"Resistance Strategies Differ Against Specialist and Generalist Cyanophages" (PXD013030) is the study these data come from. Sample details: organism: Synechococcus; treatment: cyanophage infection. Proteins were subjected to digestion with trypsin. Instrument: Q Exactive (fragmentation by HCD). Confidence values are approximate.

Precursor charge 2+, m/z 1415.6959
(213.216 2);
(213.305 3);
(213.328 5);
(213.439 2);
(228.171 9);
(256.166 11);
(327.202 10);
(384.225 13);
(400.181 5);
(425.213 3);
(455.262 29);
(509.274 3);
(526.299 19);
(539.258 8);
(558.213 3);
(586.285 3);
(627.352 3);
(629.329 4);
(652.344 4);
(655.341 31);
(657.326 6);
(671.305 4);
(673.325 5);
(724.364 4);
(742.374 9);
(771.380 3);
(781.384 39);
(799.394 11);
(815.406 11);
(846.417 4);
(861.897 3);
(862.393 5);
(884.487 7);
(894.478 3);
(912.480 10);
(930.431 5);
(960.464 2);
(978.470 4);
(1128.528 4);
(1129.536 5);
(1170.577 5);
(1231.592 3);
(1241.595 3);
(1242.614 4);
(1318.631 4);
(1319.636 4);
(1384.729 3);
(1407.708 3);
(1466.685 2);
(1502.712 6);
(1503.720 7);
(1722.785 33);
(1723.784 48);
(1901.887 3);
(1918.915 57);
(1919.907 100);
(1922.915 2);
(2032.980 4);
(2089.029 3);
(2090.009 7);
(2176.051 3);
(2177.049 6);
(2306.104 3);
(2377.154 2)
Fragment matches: 228.171 a2, 256.166 b2, 327.202 b3, 384.225 b4, 425.213 y3, 455.262 b5, 526.299 b6, 539.258 y4, 652.344 y5, 655.341 b7, 724.364 b8-18, 742.374 b8, 781.384 b9-18, 799.394 b9, 815.406 y6, 861.897 y14^2+, 862.393 y14^2+ 13C, 884.487 a10, 894.478 b10-18, 912.480 b10, 930.431 y7, 1231.592 y10, 1318.631 y11, 1319.636 y11 13C, 1722.785 y14, 1723.784 y14 13C, 1901.887 y16-17, 1918.915 y16, 1919.907 y16 13C, 2089.029 y18, 2176.051 y19, 2177.049 y19 13C
Candidate sequences:
1) (+57.02)-VVAGAAESGIPVPC(+57.02)FSSTLDYINSYR - 0.75
Measured neutral mass: 2829.377 Da